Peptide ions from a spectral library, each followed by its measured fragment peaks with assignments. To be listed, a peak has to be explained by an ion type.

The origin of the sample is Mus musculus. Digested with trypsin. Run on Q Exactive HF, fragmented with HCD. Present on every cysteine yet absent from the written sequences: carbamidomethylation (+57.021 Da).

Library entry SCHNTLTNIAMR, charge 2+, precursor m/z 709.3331
158.092	7 y1-NH3
175.119	43 y1
248.070	10 b2
306.162	8 y2
367.117	9 b3-H2O
377.194	8 y3
385.127	27 b3
585.806	32 y10++
604.324	11 y5
705.370	37 y6
818.453	44 y7
901.482	10 y8-H2O
919.494	76 y8
1016.520	15 y9-NH3
1033.542	100 y9
1170.608	16 y10
Assignment confidence: firm, 99%